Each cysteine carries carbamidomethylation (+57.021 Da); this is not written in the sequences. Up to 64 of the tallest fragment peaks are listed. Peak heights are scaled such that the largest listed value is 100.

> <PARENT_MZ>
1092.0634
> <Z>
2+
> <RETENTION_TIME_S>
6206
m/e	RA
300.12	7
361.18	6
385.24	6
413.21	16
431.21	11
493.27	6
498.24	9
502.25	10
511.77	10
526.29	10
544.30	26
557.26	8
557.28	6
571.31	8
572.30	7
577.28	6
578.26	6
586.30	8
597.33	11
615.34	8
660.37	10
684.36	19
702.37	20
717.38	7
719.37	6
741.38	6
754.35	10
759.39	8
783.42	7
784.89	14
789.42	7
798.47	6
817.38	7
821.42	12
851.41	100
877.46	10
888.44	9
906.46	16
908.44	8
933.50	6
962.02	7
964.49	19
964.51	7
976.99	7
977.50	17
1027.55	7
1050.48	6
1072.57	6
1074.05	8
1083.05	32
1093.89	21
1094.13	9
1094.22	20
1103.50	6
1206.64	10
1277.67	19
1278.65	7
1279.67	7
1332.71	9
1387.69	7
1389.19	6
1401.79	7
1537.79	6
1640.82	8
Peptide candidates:
1. ETSLLASGFALELPQQHADR [near certain, 99%]
Bonds covered: 14 of 19; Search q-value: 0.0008; Neutral mass: 2182.112 Da; Cleavage: one end was not made by the enzyme; Residues the ladder does not order: T2-S3, L11-E12, A18-R20
Explained peaks: b3-H2O (300.12); y3 (361.18); internal SLLA (385.24); b4-H2O (413.21); b4 (431.21); y4 (498.24); b5-H2O (526.29); b5 (544.30); b6-H2O (597.33); b6 (615.34); b7-H2O (684.36); b7 (702.37); y13++ (741.38); y6 (754.35); b8 (759.39); y14++ (784.89); y7 (851.41); b9-H2O (888.44); b9 (906.46); y17++ (933.50); y8 (964.49); b10 (977.50); y19++ (1027.55); b11-H2O (1072.57); precursor-H2O++ (1083.05); y10 (1206.64); y11 (1277.67); b13 (1332.71)

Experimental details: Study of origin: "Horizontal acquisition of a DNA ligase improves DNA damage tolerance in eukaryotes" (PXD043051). Origin (species): Adineta vaga. Conditions of this sample: material: whole animal soluble protein extract. Peptides were produced with trypsin as the protease. For these measurements the instrument was timsTOF Pro.